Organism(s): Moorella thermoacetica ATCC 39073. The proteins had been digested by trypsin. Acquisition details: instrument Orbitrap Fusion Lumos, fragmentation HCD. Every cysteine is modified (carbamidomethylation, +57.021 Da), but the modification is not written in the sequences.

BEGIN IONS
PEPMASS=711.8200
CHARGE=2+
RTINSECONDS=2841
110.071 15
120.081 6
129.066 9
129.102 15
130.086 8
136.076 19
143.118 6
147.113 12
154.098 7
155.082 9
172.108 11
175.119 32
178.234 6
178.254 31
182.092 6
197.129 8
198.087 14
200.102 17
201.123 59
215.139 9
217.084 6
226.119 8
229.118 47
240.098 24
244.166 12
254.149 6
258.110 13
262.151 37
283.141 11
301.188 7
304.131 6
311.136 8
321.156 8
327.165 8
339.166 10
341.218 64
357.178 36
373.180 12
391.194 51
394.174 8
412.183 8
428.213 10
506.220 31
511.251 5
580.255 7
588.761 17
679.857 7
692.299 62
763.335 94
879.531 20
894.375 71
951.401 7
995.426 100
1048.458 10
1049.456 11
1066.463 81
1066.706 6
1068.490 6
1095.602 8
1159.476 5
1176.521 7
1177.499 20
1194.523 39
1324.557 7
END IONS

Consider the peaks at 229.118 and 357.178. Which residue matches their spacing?
The gap amounts to 128.060; the matching residue is glutamine (Q) at residue mass 128.059.

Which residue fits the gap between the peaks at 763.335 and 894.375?
A residue mass of 131.040, that of methionine (M), matches the observed gap of 131.040.

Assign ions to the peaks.
internal-QA-CO (172.108); y1 (175.119); internal-QA (200.102); a2 (201.123); internal-ES (217.084); b2 (229.118); internal-EQ-H2O (240.098); internal-EQ (258.110); y2 (262.151); internal-ATM (304.131); b3-H2O (339.166); b3 (357.178); y3-H2O (373.180); y3 (391.194); b4 (428.213); y4 (506.220); b5-H2O (511.251); y10-H2O++ (588.761); y5 (692.299); y6 (763.335); y7 (894.375); y8 (995.426); y9-H2O (1048.458); y9-H2O 13C (1049.456); y9 (1066.463); y10-NH3 (1177.499); y10 (1194.523)

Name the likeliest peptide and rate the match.
VEQATMAWDESR
Confidence: 99%

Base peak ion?
Ion: y8. m/z: 995.426. Corresponds to the last 8 residues (TMAWDESR), charge 1+.

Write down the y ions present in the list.
y1, y2, y3, y4, y5, y6, y7, y8, y9 and y10.

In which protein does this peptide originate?
Aspartyl/glutamyl-tRNA(Asn/Gln) amidotransferase subunit B (gatB, Q2RGY5), residues 245 to 256 (other genes whose proteins hold it: 1).

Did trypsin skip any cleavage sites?
Missed sites: 0.